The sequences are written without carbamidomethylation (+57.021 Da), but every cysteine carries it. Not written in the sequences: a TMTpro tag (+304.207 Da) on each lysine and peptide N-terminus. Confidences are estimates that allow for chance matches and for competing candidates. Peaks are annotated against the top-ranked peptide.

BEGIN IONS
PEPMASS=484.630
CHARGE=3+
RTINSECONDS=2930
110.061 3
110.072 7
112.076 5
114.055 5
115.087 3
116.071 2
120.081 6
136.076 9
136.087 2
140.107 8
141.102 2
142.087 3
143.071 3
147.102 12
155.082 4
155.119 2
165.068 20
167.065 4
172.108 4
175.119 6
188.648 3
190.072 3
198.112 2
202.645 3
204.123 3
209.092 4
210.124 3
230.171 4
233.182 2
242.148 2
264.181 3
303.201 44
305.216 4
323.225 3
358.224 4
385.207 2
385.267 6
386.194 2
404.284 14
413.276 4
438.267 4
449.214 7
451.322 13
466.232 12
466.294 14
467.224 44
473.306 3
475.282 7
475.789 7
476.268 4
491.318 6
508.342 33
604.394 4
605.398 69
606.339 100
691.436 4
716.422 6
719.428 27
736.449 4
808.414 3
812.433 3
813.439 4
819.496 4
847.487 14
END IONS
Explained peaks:
y1 +K: 451.322
y2 +G: 508.342
y3 +P: 605.398
y3^2: 303.201
b1 +V: 404.284
b2 +S: 491.318
b3 +D: 606.339
b4 +L: 719.428
b5 +Q: 847.487
y4-17: 716.422
b2-18: 473.306
a4: 691.436
a5: 819.496
internal PG: 155.082
internal LQ: 242.148
tag ion: 305.216
Potential peptides:
1. VSDLQPGK (0.99)
Modifications: only the fixed ones | Calculated monoisotopic mass: 1450.8641 Da | Share of listed intensity explained: 56% | Protein: Myomesin-3 (MYOM3, Q5VTT5) | Protein positions: 863-870 | Taxon: Homo sapiens

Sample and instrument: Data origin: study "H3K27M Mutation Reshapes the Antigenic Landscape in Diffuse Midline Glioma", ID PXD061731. The sample was prepared from Homo sapiens. The protease here was trypsin. Measured on Orbitrap Exploris 480 (HCD).